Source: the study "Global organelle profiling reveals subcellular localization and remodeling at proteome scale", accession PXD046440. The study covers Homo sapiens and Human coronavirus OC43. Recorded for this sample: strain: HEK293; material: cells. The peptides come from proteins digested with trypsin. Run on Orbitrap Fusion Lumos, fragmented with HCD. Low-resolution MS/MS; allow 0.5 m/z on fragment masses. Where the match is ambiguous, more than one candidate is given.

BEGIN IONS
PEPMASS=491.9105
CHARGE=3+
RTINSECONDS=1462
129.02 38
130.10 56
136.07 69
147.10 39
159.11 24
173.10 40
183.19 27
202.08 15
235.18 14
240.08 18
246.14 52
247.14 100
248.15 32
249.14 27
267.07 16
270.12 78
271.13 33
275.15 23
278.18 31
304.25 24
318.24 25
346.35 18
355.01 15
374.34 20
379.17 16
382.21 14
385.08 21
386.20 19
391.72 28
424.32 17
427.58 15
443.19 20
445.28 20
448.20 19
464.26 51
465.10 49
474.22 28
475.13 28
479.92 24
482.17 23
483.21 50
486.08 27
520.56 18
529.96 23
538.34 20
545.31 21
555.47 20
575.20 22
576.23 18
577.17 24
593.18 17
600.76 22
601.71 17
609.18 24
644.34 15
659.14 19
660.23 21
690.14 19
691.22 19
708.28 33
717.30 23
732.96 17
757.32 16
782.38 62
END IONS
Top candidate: QQQMHIVDM[Oxidation]LSK (good)
Molecular formula: C61H104N18O20S2; Calculated monoisotopic mass: 1472.7116 Da; Precursor mass error: -1.3 ppm; Matched intensity: 14%; From protein: Afadin (AFDN, P55196); Species: Homo sapiens; Order taken from the database: H5-I6, V7-S11
Identified fragments: 129.02 is y(1)-H2O or b(2)++; 147.10 is y(1); 240.08 is b(2)-NH3; 355.01 is y(6)++; 385.08 is b(3); 479.92 is y(8)++; 486.08 is precursor-H2O+++; 545.31 is y(9)++; 609.18 is y(5) or y(10)++; 708.28 is y(6)